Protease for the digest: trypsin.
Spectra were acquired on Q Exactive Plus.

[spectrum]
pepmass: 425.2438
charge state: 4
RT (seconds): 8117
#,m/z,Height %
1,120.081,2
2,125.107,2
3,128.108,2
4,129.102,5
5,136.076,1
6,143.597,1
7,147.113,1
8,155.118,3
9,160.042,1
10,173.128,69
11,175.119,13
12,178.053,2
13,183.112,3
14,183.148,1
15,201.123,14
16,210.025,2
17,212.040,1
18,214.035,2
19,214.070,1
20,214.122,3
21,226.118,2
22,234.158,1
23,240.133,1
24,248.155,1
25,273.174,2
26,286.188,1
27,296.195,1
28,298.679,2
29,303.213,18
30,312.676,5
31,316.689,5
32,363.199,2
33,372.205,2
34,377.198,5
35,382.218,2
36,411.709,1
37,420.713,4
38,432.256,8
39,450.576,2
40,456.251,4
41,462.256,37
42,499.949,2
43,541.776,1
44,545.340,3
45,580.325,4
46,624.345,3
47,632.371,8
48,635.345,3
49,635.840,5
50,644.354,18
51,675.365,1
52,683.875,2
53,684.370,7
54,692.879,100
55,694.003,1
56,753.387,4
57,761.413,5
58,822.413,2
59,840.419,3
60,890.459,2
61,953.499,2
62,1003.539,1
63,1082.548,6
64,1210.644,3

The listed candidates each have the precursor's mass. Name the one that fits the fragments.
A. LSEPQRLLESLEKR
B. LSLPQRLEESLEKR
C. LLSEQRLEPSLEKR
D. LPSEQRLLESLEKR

B fits best. Matched fragment ions of the b and y series: 10 for A, 16 for B, 9 for C and 8 for D.

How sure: secure, 99%
Peaks accounted for:
y1: 175.119
y2: 303.213
y3: 432.256
y4: 545.340
y4++: 273.174
y5: 632.371
y5++: 316.689
y6: 761.413
y7: 890.459
y8: 1003.539
y9++: 580.325
y10++: 644.354
y11++: 692.879
y11+++: 462.256
y12+++: 499.949
b2: 201.123
y2-NH3: 286.188
y2-NH3++: 143.597
y6-H2O++: 372.205
y10-H2O++: 635.345
y10-NH3++: 635.840
y11-H2O++: 683.875
y11-NH3++: 684.370
b2-H2O: 183.112
b3-H2O: 296.195
a2: 173.128
int. PQ: 226.118
int. PQR: 382.218
int. PQRLE: 624.345
int. PQRLEE: 753.387